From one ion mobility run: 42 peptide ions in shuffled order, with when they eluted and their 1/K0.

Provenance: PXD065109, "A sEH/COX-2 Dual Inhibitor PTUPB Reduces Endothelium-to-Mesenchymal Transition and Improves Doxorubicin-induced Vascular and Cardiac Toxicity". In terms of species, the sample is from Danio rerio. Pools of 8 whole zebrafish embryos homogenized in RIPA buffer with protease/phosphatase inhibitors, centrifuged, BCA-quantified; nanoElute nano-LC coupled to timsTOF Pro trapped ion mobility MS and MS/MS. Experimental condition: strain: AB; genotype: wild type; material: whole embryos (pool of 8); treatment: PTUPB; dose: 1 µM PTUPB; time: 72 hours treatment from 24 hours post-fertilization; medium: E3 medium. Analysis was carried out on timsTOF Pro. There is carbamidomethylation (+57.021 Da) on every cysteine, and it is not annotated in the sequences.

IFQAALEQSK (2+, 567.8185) RT 31.3 min; 1/K0 = 0.856
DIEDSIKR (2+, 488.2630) RT 24.1 min; 1/K0 = 0.796
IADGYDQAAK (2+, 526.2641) RT 21.3 min; 1/K0 = 0.813
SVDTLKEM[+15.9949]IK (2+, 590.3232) RT 26.2 min; 1/K0 = 0.883
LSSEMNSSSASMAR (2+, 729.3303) RT 24.5 min; 1/K0 = 0.945
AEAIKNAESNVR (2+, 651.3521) RT 20.7 min; 1/K0 = 0.919
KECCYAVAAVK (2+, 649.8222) RT 24.5 min; 1/K0 = 0.952
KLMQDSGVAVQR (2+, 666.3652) RT 24.7 min; 1/K0 = 0.937
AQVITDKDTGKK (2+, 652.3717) RT 17.1 min; 1/K0 = 0.909
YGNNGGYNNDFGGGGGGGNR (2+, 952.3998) RT 24.8 min; 1/K0 = 1.014
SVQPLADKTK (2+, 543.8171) RT 20.5 min; 1/K0 = 0.842
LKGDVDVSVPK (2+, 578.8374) RT 28.1 min; 1/K0 = 0.870
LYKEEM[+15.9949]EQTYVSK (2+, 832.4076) RT 23.7 min; 1/K0 = 1.041
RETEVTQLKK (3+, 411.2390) RT 19.1 min; 1/K0 = 0.706
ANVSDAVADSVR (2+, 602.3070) RT 28.3 min; 1/K0 = 0.879
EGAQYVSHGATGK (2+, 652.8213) RT 18.7 min; 1/K0 = 0.926
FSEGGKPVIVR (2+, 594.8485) RT 26.7 min; 1/K0 = 0.878
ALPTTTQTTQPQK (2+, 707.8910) RT 23.3 min; 1/K0 = 0.965
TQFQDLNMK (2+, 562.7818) RT 31.3 min; 1/K0 = 0.855
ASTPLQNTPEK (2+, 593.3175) RT 23.0 min; 1/K0 = 0.863
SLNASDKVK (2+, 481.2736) RT 18.2 min; 1/K0 = 0.813
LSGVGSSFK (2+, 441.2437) RT 26.9 min; 1/K0 = 0.748
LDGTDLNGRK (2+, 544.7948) RT 20.2 min; 1/K0 = 0.843
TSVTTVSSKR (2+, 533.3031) RT 18.1 min; 1/K0 = 0.828
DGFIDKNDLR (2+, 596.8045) RT 30.0 min; 1/K0 = 0.900
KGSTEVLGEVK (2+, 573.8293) RT 24.8 min; 1/K0 = 0.873
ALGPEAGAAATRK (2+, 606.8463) RT 21.6 min; 1/K0 = 0.942
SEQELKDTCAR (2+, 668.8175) RT 18.9 min; 1/K0 = 0.903
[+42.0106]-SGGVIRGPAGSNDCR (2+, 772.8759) RT 25.5 min; 1/K0 = 0.986
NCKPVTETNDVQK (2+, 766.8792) RT 19.0 min; 1/K0 = 0.980
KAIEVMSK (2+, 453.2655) RT 21.7 min; 1/K0 = 0.774
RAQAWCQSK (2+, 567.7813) RT 18.3 min; 1/K0 = 0.848
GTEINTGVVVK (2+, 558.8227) RT 29.8 min; 1/K0 = 0.841
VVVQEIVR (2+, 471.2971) RT 31.9 min; 1/K0 = 0.795
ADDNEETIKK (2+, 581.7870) RT 16.3 min; 1/K0 = 0.845
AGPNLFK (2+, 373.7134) RT 29.9 min; 1/K0 = 0.678
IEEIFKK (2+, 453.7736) RT 27.0 min; 1/K0 = 0.764
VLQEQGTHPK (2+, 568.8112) RT 17.6 min; 1/K0 = 0.886
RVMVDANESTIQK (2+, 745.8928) RT 25.0 min; 1/K0 = 0.976
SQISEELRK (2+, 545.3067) RT 22.9 min; 1/K0 = 0.845
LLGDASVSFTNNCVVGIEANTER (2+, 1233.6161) RT 61.6 min; 1/K0 = 1.222
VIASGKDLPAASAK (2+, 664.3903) RT 24.7 min; 1/K0 = 0.975